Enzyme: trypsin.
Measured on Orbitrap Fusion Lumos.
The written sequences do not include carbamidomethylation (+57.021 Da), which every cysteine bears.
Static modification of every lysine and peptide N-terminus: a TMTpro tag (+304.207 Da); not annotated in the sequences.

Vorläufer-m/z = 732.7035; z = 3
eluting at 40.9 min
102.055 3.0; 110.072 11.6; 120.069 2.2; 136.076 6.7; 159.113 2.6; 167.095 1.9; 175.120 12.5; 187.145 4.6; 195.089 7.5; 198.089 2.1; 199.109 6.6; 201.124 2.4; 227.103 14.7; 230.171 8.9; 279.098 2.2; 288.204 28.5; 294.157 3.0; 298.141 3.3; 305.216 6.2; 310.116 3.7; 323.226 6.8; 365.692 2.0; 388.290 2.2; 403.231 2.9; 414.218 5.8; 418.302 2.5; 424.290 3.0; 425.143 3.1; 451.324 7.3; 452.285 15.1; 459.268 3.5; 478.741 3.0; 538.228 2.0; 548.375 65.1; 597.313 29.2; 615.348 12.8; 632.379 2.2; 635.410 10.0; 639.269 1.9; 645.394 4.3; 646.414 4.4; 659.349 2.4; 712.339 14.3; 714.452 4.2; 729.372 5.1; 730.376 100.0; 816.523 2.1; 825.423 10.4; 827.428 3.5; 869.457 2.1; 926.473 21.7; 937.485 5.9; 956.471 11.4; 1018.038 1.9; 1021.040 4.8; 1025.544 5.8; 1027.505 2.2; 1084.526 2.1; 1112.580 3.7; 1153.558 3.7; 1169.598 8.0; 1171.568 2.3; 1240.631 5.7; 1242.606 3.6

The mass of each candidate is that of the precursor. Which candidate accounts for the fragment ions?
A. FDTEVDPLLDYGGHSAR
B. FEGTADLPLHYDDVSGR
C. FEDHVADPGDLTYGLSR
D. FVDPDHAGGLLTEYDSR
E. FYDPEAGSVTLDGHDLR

Option E.

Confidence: confident
Interpreted peaks: {"102.055": "E immonium", "110.072": "H immonium", "136.076": "Y immonium", "167.095": "internal-GH-CO", "175.120": "y1", "195.089": "internal-GH", "199.109": "internal-PE-CO", "201.124": "internal-VT", "227.103": "internal-PE", "279.098": "internal-YD", "288.204": "y2", "298.141": "internal-PEA", "305.216": "whole tag", "310.116": "internal-DGH", "403.231": "y3", "424.290": "a1", "425.143": "internal-DGHD", "452.285": "b1", "597.313": "y5", "615.348": "b2", "712.339": "y6", "730.376": "b3", "825.423": "y7", "827.428": "b4", "926.473": "y8", "956.471": "b5", "1025.544": "y9", "1027.505": "b6", "1084.526": "b7", "1112.580": "y10", "1153.558": "b8-H2O", "1169.598": "y11", "1171.568": "b8", "1240.631": "y12"}